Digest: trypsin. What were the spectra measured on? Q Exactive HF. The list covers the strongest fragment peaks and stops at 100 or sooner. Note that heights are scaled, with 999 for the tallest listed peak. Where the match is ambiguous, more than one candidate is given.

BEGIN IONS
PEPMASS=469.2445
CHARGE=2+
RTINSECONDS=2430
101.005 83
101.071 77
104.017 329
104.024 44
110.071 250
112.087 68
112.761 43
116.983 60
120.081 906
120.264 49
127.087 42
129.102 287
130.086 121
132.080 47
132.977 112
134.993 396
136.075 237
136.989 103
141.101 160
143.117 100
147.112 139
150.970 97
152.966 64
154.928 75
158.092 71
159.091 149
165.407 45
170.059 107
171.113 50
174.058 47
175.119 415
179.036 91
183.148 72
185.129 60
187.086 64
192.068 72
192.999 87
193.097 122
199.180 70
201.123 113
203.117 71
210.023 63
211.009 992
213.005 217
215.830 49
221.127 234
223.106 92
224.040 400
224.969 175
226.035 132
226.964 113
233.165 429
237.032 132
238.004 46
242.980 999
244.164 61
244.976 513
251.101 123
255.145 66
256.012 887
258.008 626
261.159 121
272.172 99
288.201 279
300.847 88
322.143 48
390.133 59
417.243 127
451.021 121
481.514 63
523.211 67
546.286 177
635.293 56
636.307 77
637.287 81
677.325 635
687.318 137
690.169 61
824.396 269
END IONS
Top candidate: LFMEELR, 50% or IFMEEIR, 50%
Mass alone cannot separate the I and L versions.
Observed mass: 936.474 Da
Ion assignments under the best match: 175.119 y1, 288.201 y2, 417.243 y3, 546.286 y4, 677.325 y5, 824.396 y6, 261.159 b2, 158.092 y1-NH3, 233.165 a2, 390.133 internal MEE, 112.087 imm. R-NH3, 120.081 imm. F